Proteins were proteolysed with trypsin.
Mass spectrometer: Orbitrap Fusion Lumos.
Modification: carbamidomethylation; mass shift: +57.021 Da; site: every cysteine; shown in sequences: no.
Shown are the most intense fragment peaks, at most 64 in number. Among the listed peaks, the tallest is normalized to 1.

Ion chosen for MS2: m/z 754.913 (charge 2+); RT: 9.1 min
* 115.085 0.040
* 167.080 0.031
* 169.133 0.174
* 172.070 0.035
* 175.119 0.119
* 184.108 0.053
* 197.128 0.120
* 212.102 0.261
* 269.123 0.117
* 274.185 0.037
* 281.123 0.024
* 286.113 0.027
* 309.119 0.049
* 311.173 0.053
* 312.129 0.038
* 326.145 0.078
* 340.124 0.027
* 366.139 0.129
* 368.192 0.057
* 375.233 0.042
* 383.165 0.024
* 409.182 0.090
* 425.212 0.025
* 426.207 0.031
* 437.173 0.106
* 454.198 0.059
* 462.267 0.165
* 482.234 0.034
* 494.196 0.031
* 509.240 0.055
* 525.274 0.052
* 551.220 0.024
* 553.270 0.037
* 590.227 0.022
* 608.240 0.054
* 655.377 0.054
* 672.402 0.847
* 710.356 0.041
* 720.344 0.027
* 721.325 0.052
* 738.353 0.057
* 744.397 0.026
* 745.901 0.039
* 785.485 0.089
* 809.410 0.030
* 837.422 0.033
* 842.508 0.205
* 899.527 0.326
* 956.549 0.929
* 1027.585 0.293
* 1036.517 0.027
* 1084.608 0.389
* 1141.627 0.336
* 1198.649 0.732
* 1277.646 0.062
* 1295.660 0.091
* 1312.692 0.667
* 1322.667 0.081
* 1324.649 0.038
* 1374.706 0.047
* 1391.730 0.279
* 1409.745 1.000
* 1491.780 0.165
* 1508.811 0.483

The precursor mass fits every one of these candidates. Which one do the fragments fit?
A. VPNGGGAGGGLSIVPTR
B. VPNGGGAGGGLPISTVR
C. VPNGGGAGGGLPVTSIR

Which one? B, VPNGGGAGGGLPISTVR.

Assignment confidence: 99%
Interpreted peaks:
y16 1409.75
y10 956.55
y6 672.40
y14 1198.65
y15 1312.69
p 1508.81
y12 1084.61
y13 1141.63
y9 899.53
y11 1027.59
y16-H2O 1391.73
internal-PN 212.10
y8 842.51
a2 169.13
y4 462.27
b2 197.13
y1 175.12
internal-PNG 269.12
y15-NH3 1295.66
y7 785.49
internal-PNGG 326.15
b4 368.19
y6-NH3 655.38
b3 311.17
internal-PN-CO 184.11
a7 525.27
y3 375.23
p-H2O++ 745.90
b7 553.27
y2 274.19
internal-NG 172.07
b6 482.23
b11 837.42
internal-NGGG 286.11
b5 425.21
internal-PNGGG 383.17